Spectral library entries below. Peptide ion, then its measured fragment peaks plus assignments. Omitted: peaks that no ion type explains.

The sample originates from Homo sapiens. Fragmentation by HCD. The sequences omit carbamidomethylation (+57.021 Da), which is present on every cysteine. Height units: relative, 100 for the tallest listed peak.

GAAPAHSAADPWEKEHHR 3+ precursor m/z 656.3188
x=110.0722 y=14 immonium H
x=112.0879 y=2 immonium R-17
x=129.0667 y=5 b2
x=141.1037 y=2 internal AP-28
x=159.0926 y=4 immonium W
x=169.0978 y=2 internal AP
x=175.1199 y=15 y1
x=200.1043 y=4 b3
x=256.1465 y=4 internal PW-28
x=284.1385 y=4 internal PW
x=306.1572 y=3 internal PAH
x=312.1783 y=6 y2
x=353.6918 y=3 y5^2
x=413.1856 y=3 internal PWE
x=449.2380 y=15 y3
x=477.2572 y=3 a6
x=505.2570 y=3 b6
x=511.2527 y=4 y7^2
x=550.7766 y=3 y8-18^2
x=559.7819 y=100 y8^2
x=578.2815 y=16 y4
x=589.9508 y=26 y15^3
x=613.6330 y=11 y16^3
x=706.3789 y=16 y5
x=731.8561 y=16 y12^2
x=732.3522 y=21 y12^2 iso1
x=800.3812 y=6 y13^2
x=831.3760 y=4 b10-18
x=835.4210 y=19 y6
x=849.3865 y=55 b10
x=884.4207 y=14 y15^2
x=1118.5560 y=11 y8
Match probability: 99%

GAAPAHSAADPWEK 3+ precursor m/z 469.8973
x=110.0723 y=53 immonium H
x=129.0668 y=71 b2
x=129.1031 y=68 y1-18
x=130.0873 y=24 y1-17
x=147.1141 y=37 y1
x=159.0925 y=7 immonium W
x=200.1046 y=10 b3
x=223.1104 y=5 y3-17^2
x=240.1349 y=8 internal AAP
x=258.1457 y=11 y2-18
x=276.1585 y=14 y2
x=306.1565 y=9 internal PAH
x=403.5292 y=7 y11^3
x=403.8656 y=7 y11^3 iso1
x=413.1848 y=18 internal PWE
x=464.2297 y=6 internal PAHSA
x=520.7489 y=9 y9^2
x=559.2924 y=100 y4
x=604.7925 y=21 y11^2
x=605.2886 y=30 y11^2 iso1
x=640.3146 y=25 y12^2
x=816.3944 y=9 y7
x=903.4265 y=20 y8
Match probability: 99%

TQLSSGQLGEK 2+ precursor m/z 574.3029
x=129.1028 y=24 y1-18
x=130.0872 y=2 y1-17
x=147.1136 y=5 y1
x=158.0930 y=2 internal GQ-28
x=186.0878 y=3 internal GQ
x=201.1238 y=2 internal LS
x=202.1201 y=3 a2
x=212.1040 y=16 b2-18
x=213.0889 y=4 b2-17
x=230.1146 y=100 b2
x=242.1500 y=2 internal QL
x=258.1462 y=10 y2-18
x=300.1581 y=2 internal LGE
x=315.1673 y=3 y3-18
x=333.1783 y=21 y3
x=343.1999 y=5 b3
x=428.2152 y=4 internal QLGE
x=446.2642 y=21 y4
x=514.7700 y=3 y10-18^2
x=631.3419 y=15 y6
x=718.3771 y=29 y7
x=805.4071 y=61 y8
x=900.4773 y=4 y9-18
x=901.4672 y=4 y9-17
x=918.4927 y=89 y9
Match probability: 99%

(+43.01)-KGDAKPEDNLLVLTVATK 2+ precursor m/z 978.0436
x=147.1133 y=10 y1
x=200.1396 y=2 internal AK
x=230.1502 y=2 y2-18
x=248.1608 y=11 y2
x=319.1978 y=18 y3
x=327.1291 y=5 b3-17
x=344.1574 y=11 b3
x=372.1882 y=13 internal GDAK
x=398.1664 y=18 b4-17
x=400.2540 y=3 y4-18
x=415.1954 y=6 b4
x=418.2657 y=11 y4
x=519.3170 y=11 y5
x=526.2627 y=43 b5-17
x=543.2909 y=31 b5
x=632.3994 y=17 y6
x=731.4705 y=6 y7
x=806.4612 y=6 y15^2
x=844.5634 y=3 y8
x=892.5041 y=12 y17^2
x=893.0001 y=18 y17^2 iso1
x=969.5297 y=54 p-17^2
x=970.0339 y=82 p-17^2 iso1
x=1071.6865 y=12 y10
x=1306.6753 y=5 b12-17
x=1394.7695 y=5 y13-18
x=1412.8004 y=89 y13
x=1413.8058 y=100 y13 iso1
Match probability: 98%

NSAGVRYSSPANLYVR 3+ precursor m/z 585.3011
x=129.1017 y=12 internal GV-28
x=136.0750 y=93 immonium Y
x=157.0973 y=8 internal GV
x=169.0963 y=7 internal PA
x=175.1183 y=34 y1
x=223.1071 y=31 internal YS-28
x=233.0905 y=34 internal YS-18
x=251.1040 y=8 internal YS
x=416.7358 y=38 y7^2
x=437.2504 y=12 y3
x=460.2507 y=10 y8^2
x=550.3385 y=10 y4
x=664.3743 y=57 y5
x=735.4120 y=35 y6
x=832.4634 y=100 y7
x=919.4975 y=72 y8
x=1006.5228 y=37 y9
Match probability: 90%